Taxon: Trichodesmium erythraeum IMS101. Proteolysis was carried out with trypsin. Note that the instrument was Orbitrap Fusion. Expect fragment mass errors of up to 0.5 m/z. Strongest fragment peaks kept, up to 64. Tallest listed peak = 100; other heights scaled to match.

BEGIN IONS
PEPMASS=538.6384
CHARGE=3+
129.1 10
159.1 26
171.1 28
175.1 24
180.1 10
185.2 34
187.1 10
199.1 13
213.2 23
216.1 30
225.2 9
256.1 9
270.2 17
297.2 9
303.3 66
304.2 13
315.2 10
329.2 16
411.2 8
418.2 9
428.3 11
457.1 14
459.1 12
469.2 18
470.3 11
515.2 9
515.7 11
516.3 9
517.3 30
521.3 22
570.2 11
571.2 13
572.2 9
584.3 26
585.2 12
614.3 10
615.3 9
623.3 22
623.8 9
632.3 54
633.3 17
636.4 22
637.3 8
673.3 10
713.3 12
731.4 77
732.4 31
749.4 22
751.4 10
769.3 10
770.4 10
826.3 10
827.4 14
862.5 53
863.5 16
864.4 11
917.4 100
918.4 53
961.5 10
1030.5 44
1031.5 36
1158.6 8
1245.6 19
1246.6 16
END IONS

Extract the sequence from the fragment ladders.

Neutral precursor mass: 1612.893 Da, from m/z 538.6384 at charge 3+.

In the y series, reading runs from the C-terminus and begins at water plus a proton (19.018):
y1 175.1: +156.1 = R
y2 303.3: +128.2 = K/Q
y3 418.2: +114.9 = D
y4 517.3: +99.1 = V
y5 632.3: +115.0 = D
y6 731.4: +99.1 = V
y7 917.4: +186.0 = W
y8 1030.5: +113.1 = L/I
y9 1158.6: +128.1 = K/Q
y10 1245.6: +87.0 = S
End of the y ladder to MH+: 368.3 = a gap (residues unknown)

Take a proton (1.007) as the start and read the b series from the N-terminus:
b2 171.1: +170.1 = tentatively A + V, or G + L/I, order unknown
b3 270.2: +99.1 = V
b(n) 584.3: +314.1 = tentatively K/Q + W, order unknown

Joining the ladders at b 270.2 and y 1245.6: 99.1 = V

So far the sequence reads (170.1 Da)VVS(K/Q)LWVDVD(K/Q)R, with masses in place of the unread parts. Any L could be I.

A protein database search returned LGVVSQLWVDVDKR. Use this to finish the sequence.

170.1: LG, 170.106 by calculation
Total: 1612.894 Da calculated, 1612.893 Da from the precursor.

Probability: 0.99
Peak annotations:
159.1  Imm-W
171.1  b2
175.1  y1
185.2  b4^2+
270.2  b3
303.3  y2
418.2  y3
428.3  a5
459.1  y7^2+
515.7  y8^2+
517.3  y4
584.3  b6
585.2  b6 iso1
614.3  y5-H2O or y10-H2O^2+
623.3  y10^2+
632.3  y5
633.3  y5 iso1
673.3  y11^2+
713.3  y6-H2O or y12-H2O^2+
731.4  y6
732.4  y6 iso1
917.4  y7
918.4  y7 iso1
1030.5  y8
1031.5  y8 iso1
1158.6  y9
1245.6  y10
1246.6  y10 iso1